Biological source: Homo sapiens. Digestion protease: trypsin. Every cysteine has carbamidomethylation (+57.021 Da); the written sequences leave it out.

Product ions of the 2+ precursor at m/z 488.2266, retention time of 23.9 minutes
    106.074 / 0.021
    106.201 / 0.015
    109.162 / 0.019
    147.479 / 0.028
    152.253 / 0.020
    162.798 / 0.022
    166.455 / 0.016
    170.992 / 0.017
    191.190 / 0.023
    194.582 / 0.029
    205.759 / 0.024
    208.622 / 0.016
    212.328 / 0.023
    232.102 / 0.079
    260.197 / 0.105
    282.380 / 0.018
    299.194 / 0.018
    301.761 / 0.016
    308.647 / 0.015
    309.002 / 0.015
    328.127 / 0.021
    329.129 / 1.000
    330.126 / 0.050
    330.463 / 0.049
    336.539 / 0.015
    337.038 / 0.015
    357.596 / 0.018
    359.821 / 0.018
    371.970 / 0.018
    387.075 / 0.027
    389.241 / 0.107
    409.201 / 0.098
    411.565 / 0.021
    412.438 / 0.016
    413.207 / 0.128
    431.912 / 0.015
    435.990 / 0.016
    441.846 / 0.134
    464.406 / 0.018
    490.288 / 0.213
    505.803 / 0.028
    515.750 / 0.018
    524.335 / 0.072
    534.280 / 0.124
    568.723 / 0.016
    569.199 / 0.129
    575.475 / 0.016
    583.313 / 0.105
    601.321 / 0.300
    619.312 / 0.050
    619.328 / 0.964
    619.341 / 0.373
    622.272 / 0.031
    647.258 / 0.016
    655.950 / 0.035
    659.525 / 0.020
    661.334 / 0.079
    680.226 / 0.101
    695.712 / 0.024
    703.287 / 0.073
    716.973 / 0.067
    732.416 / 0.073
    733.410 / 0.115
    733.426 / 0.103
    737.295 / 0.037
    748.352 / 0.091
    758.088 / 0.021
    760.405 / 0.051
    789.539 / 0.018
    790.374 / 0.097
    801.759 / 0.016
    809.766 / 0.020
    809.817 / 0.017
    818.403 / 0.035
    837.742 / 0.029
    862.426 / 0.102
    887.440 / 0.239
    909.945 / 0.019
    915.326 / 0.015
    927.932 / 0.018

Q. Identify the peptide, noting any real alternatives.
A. Y[Phospho]IETELK
Assignment confidence: confident
Next best: none in contention

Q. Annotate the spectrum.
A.
* 260.197 = y2
* 329.129 = a2
* 389.241 = y3
* 490.288 = y4
* 569.199 = b4-H2O
* 601.321 = y5-H2O
* 619.328 = y5
* 732.416 = y6

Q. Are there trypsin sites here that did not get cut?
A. Zero.

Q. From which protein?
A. Splicing factor C9orf78 (C9orf78, Q9NZ63), residues 118 to 124.

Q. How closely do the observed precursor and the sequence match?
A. A theoretical m/z of 488.2254 puts the error at +2.5 ppm.

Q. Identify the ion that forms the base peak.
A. At m/z 329.129 the ion is a2, which denotes the first 2 residues (YI), charge 1+, minus CO.